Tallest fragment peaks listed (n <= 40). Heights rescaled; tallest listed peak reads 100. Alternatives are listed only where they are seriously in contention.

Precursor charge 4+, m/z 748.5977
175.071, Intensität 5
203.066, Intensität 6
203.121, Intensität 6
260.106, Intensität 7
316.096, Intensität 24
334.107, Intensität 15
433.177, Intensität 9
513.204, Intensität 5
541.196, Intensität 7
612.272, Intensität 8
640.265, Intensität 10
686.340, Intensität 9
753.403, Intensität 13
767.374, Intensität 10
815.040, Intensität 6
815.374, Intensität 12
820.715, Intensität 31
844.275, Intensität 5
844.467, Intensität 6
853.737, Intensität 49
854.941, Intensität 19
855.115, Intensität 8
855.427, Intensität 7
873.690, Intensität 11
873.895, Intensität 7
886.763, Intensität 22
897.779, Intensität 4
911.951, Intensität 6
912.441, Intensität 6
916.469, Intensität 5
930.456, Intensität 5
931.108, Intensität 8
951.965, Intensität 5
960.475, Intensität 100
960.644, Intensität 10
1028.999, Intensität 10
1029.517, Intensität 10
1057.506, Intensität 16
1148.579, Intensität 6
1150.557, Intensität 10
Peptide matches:
1) DSMVVC(cam)WGHPDSDGGSEIINYIVERR (90%)
Molecular formula: C127H195N37O43S2 | Mass error: -1.1 ppm | Share of listed intensity explained: 68% | Backbone bonds with an ion: 10 of 25 | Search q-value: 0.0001 | Protein: Titin (Ttn, A2ASS6) | Position in protein: 23458-23483 | Neutral mass: 2990.362 Da | Order not shown by the fragments: D1-S2, D11-D13, G14-R26
Annotation:
753.403  y13^2+
911.951  y16^2+
960.475  y17^2+
1028.999  y18^2+
686.340  y18^3+
1057.506  y19^2+
1150.557  y20^2+
767.374  y20^3+
820.715  y21^3+
853.737  y22^3+
886.763  y23^3+
203.066  b2
334.107  b3
433.177  b4
951.965  y17-NH3^2+
316.096  b3-H2O
175.071  a2
260.106  int VC(cam)
541.196  int C(cam)WGH

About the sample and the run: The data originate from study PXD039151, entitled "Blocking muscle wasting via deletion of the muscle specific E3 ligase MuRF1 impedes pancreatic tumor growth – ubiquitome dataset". Derived from Mus musculus. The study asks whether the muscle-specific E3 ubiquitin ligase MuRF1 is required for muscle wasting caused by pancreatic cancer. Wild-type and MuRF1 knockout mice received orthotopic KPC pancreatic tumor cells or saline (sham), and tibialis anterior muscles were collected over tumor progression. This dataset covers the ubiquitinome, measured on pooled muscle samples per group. Experimental condition: material: tibialis anterior muscle (pooled); extract: diGly (K-ε-GG) ubiquitin remnant peptide enrichment. The enzyme used for digestion was trypsin. Spectra from Orbitrap Fusion Lumos, fragmentation method HCD.